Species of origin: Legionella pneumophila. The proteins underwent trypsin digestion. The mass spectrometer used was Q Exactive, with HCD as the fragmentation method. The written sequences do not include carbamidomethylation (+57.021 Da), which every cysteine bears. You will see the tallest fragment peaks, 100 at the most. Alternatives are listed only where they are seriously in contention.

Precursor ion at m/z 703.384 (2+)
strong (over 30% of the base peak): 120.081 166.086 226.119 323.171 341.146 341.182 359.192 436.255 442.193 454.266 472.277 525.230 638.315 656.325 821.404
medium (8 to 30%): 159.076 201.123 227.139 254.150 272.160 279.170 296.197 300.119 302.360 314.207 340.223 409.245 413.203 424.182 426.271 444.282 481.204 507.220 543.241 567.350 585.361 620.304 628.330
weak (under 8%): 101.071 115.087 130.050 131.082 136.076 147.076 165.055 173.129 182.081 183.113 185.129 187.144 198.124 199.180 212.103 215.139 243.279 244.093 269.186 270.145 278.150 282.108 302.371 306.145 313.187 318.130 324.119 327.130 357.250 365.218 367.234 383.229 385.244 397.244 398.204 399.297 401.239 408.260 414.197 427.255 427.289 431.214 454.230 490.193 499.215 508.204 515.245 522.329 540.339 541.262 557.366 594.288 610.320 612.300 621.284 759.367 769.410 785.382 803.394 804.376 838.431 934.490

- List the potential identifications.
  SAISLIPQDTTLF
Probability: 0.99

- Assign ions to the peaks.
  immonium Q 101.071, immonium F 120.081, a2 131.082, b2 159.076, y1 166.086, internal-IS-CO 173.129, internal-IS-H2O 183.113, internal-AI 185.129, internal-TL-CO 187.144, internal-PQ-CO 198.124, internal-IS 201.123, internal-TL 215.139, internal-PQ 226.119, internal-QD 244.093, b3-H2O 254.150, b3 272.160, y2 279.170, internal-ISL-H2O 296.197, internal-DTT-H2O 300.119, internal-ISL 314.207, internal-DTT 318.130, internal-PQD 341.146, b4-H2O 341.182, b4 359.192, internal-AISL 385.244, internal-ISLI 427.289, internal-DTTL 431.214, internal-PQDT 442.193, a5 444.282, internal-IPQD 454.230, b5-H2O 454.266, b5 472.277, internal-PQDTT 543.241, a6 557.366, b6-H2O 567.350, b6 585.361, internal-PQDTTL 656.325, y7-H2O 803.394, y7-NH3 804.376, y7 821.404, y8 934.490

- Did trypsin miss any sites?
  No missed sites.

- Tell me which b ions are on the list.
  b2, b3, b4, b5 and b6.